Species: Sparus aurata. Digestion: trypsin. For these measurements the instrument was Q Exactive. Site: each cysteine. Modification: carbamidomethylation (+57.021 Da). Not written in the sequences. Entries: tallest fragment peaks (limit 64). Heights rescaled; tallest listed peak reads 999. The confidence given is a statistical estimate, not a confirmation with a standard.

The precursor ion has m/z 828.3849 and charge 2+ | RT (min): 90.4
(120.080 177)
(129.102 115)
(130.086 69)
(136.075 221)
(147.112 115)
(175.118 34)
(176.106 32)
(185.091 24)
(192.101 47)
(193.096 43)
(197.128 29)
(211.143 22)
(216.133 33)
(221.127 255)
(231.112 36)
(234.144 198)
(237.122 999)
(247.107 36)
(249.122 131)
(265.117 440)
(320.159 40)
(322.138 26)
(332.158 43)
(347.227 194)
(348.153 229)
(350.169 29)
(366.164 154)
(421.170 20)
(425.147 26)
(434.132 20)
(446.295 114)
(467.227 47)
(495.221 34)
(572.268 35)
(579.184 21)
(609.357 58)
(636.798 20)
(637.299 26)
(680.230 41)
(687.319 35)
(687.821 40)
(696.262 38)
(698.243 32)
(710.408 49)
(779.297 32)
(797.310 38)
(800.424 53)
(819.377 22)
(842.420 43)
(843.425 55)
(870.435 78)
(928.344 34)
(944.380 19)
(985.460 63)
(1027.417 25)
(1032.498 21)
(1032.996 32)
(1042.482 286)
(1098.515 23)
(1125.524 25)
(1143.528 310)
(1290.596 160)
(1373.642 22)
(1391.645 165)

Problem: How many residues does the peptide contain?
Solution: Its length is 14 residues.

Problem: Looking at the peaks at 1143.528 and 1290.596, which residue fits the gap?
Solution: A gap of 147.068 fits phenylalanine (F), residue mass 147.068.

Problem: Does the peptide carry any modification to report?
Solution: No, there is none to report.

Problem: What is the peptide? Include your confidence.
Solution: {"TYTFTGDCTYVLSK": 0.99}

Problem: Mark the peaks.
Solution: 120.080 is immonium F; 129.102 is y1-H2O+; 130.086 is y1-NH3+; 136.075 is immonium Y; 147.112 is y1+; 216.133 is y2-H2O+; 221.127 is int TF-CO; 231.112 is int TF-H2O; 234.144 is y2+; 237.122 is a2+; 247.107 is b2-H2O+; 249.122 is int TF; 265.117 is b2+; 332.158 is int TFT-H2O; 347.227 is y3+; 348.153 is b3-H2O+; 350.169 is int TFT; 366.164 is b3+; 421.170 is int FTGD; 425.147 is int CTY; 434.132 is int TGDC; 446.295 is y4+; 495.221 is b4-H2O+; 572.268 is y10++; 609.357 is y5+; 636.798 is y11-H2O++; 637.299 is y11-H2O++ iso1; 687.319 is y12-H2O++; 687.821 is y12-H2O++ iso1; 710.408 is y6+; 819.377 is p-H2O++; 870.435 is y7+; 928.344 is b8-H2O+; 985.460 is y8+; 1042.482 is y9+; 1125.524 is y10-H2O+; 1143.528 is y10+; 1290.596 is y11+; 1373.642 is y12-H2O+; 1391.645 is y12+

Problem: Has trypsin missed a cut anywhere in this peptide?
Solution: No.

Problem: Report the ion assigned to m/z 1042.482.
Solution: Ion y9+ is the peak at m/z 1042.482: the last 9 residues (GDCTYVLSK), charge 1+.

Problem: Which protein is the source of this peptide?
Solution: VWFD domain-containing protein (A0A671WTC0), residues 377 to 390; number of other genes with the same peptide: 1.

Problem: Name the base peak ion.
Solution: The peak at m/z 237.122 comes from a2+, that is, the first 2 residues (TY), charge 1+, minus CO.